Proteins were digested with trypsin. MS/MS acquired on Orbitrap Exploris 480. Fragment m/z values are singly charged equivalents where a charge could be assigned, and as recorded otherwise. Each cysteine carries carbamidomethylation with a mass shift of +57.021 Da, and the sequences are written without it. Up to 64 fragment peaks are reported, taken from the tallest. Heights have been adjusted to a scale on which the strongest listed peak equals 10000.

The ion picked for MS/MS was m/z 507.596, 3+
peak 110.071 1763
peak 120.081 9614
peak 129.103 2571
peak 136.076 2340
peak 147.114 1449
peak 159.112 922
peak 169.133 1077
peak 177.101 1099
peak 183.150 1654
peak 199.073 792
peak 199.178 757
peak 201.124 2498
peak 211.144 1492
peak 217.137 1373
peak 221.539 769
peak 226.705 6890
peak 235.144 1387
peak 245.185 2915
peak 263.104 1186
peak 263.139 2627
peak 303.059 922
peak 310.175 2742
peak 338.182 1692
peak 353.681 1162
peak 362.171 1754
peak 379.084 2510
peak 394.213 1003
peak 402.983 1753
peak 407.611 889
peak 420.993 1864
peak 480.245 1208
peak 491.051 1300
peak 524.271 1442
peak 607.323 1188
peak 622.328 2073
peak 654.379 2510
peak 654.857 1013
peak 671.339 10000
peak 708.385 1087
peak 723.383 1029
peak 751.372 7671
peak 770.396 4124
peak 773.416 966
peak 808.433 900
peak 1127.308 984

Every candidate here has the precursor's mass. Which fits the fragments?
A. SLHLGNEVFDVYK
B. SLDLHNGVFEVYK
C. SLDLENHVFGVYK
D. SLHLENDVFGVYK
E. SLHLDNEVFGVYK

Final answer: A, SLHLGNEVFDVYK. Matched ions (b and y): 8 for A, 3 for B, 3 for C, 4 for D and 4 for E.

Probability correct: 0.99
Peak annotations: 110.071 H immonium | 120.081 F immonium | 129.103 y1-H2O | 136.076 Y immonium | 147.114 y1 | 201.124 b2 | 235.144 internal VY-CO | 263.104 internal FD | 263.139 internal VY | 310.175 y2 | 338.182 b3 | 362.171 internal VFD | 524.271 y4 | 622.328 b6 | 671.339 y5 | 751.372 b7